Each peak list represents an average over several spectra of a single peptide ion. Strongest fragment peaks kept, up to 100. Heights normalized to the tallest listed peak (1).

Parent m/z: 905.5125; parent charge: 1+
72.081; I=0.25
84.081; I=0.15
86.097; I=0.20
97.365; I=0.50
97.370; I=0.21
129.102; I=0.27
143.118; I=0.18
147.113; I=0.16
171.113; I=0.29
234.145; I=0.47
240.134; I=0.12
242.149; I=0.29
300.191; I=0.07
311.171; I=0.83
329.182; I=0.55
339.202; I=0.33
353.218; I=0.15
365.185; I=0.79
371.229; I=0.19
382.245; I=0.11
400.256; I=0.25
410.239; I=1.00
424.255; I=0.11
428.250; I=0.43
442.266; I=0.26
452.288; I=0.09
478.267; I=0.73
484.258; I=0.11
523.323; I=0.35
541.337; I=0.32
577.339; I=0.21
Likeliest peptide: AVASVLMSK
Chance of being right: 99%
Runners-up: -
Modifications: none
Intensity explained: 80%
Backbone bonds with an ion: 7 of 8
From protein: Bifunctional aldehyde-alcohol dehydrogenase AdhE (adhE, P0A9Q7)
Taxon: Escherichia coli
Residues whose order the peaks leave open: A1-V2
Labelled peaks: y1 147.11; y2 234.15; y3 365.19; y4 478.27; y5 577.34; b2 171.11; b3 242.15; b4 329.18; b5 428.25; b6 541.34; y1-H2O 129.10; b4-H2O 311.17; b5-H2O 410.24; b6-H2O 523.32; a2 143.12; a5 400.26; internal-SVL 300.19; internal-ASVL 371.23; imm. V 72.08; imm. K-NH3 84.08; imm. L/I 86.10

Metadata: The sample analysed here came from Escherichia coli. Tandem mass spectra were obtained by HCD.